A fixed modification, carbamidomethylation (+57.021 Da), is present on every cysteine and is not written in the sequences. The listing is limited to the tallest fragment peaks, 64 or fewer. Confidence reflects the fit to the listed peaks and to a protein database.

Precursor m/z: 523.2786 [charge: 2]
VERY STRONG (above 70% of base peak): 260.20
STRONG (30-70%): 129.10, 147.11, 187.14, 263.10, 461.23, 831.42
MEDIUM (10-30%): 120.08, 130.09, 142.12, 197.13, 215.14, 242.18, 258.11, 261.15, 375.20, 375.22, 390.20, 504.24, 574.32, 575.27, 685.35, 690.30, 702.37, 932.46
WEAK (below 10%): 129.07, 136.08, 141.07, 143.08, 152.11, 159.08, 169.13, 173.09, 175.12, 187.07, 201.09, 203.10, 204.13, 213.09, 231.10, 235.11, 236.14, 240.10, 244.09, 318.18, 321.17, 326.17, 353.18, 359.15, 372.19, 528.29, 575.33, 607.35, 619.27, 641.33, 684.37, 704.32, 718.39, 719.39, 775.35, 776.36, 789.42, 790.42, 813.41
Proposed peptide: LTEQIAEGGK
How sure: near certain
Modified residues: none; Calculated mass: 1044.5451 Da; Precursor mass error: -2.4 ppm; Bond coverage: 9 of 9; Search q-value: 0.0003; Specificity: one end was not made by the enzyme; Residues whose order the peaks leave open: none
Peak assignments:
129.10 → y1-H2O
130.09 → y1-NH3
147.11 → y1
159.08 → internal-EG-CO
173.09 → internal-AE-CO
187.07 → internal-EG
187.14 → a2
197.13 → b2-H2O
201.09 → internal-AE
203.10 → internal-TE-CO
204.13 → y2
213.09 → internal-TE-H2O
215.14 → b2
231.10 → internal-TE
240.10 → internal-EQ-H2O
244.09 → internal-EGG
258.11 → internal-EQ
261.15 → y3
326.17 → b3-H2O
359.15 → internal-TEQ
372.19 → y4-H2O
390.20 → y4
461.23 → y5
574.32 → y6
684.37 → y7-H2O
685.35 → y7-NH3
702.37 → y7
813.41 → y8-H2O
831.42 → y8
932.46 → y9

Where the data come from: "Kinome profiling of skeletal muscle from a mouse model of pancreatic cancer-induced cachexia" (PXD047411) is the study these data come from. Sampled organism(s): Mus musculus. The study examines how pancreatic cancer-induced cachexia changes the active kinome of skeletal muscle. Mice received orthotopic pancreatic cancer cells or a sham surgery. Quadriceps muscle was collected when tumour-bearing mice showed cachexia and was profiled by kinase inhibitor bead enrichment and LC-MS/MS. Sample conditions: strain: C57BL/6J; material: quadriceps muscle; extract: multiplexed kinase inhibitor bead enrichment. Proteins were proteolysed with trypsin. MS/MS on Q Exactive HF, fragmentation by HCD.